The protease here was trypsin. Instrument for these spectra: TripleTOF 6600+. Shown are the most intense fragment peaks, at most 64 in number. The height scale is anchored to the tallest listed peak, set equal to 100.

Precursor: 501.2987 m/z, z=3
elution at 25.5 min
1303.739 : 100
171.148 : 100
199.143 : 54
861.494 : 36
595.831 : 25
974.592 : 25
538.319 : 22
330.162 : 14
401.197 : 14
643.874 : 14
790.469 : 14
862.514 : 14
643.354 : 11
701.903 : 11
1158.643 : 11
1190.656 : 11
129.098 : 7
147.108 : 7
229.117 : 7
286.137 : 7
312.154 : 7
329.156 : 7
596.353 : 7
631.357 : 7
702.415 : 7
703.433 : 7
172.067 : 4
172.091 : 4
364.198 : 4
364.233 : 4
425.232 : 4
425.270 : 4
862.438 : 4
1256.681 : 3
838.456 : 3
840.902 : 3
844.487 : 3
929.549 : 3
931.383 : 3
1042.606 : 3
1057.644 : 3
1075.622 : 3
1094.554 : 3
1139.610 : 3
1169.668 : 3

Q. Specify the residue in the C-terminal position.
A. The residue is lysine (K).

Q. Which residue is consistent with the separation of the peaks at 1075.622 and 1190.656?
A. A residue mass of 115.027, that of aspartate (D), matches the observed gap of 115.034.

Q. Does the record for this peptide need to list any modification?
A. No modification to report.

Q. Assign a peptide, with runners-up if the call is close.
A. VVIDTIASSLKLDK (prob. 99%)

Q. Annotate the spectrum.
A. 171.15 a2; 199.14 b2; 229.12 internal-ID; 312.15 internal-IDT-H2O; 330.16 internal-IDT; 538.32 y10^2+; 595.83 y11^2+; 701.90 y13^2+; 703.43 y6; 790.47 y7; 844.49 y8-NH3; 861.49 y8; 974.59 y9; 1075.62 y10; 1190.66 y11; 1303.74 y12

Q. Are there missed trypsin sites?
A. The missed-cleavage count is 1, with no cut after K11.